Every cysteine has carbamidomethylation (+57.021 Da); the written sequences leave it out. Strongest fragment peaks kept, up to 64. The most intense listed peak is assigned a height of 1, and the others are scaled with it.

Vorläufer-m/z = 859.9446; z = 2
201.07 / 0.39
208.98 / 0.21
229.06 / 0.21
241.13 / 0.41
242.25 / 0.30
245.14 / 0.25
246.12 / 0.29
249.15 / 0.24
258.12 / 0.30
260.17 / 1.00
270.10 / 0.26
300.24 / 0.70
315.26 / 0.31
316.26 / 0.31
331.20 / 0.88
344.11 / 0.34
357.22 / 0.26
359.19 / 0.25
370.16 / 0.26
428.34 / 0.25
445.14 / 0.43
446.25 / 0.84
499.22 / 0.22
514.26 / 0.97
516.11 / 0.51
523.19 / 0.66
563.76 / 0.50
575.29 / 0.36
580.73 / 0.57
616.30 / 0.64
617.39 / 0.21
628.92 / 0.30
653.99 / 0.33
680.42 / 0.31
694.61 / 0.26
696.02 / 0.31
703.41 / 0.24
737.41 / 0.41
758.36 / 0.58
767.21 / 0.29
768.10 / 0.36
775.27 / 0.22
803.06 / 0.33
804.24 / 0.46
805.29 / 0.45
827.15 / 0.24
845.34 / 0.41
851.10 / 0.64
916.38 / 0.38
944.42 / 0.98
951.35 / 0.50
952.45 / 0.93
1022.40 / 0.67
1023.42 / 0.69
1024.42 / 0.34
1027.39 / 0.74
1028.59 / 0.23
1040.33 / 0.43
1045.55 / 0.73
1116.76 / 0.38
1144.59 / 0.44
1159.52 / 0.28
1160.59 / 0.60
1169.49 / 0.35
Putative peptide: TREELESVTVEDALK
Certainty: secure, 99%
Formula: C72H123N19O29
Calculated monoisotopic mass: 1717.8734 Da
Error: +0.7 ppm
Matched intensity: 32%
Backbone bonds with an ion: 10 of 14
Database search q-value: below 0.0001
From protein: 1-deoxy-D-xylulose 5-phosphate reductoisomerase (dxr, O31753)
Stretches of unproven order: T1-R2, L5-E6, L14-K15
Peak annotations:
260.17,y2
331.20,y3
446.25,y4
575.29,y5
775.27,y7
258.12,b2
516.11,b4
758.36,b6
845.34,b7
944.42,b8
1045.55,b9
1144.59,b10
241.13,b2-NH3
370.16,b3-NH3
499.22,b4-NH3
359.19,a3
851.10,p-H2O++

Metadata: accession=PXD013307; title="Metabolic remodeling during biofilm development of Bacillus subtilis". The sample originates from Bacillus subtilis subsp. subtilis NCIB 3610 = ATCC 6051 = DSM 10. Sample details: strain: NCIB 3610; material: pellicle biofilm cells; time: 28 h. Digestion: trypsin. The spectra were recorded with HCD fragmentation. The fragment scans are low resolution (about ±0.5 m/z).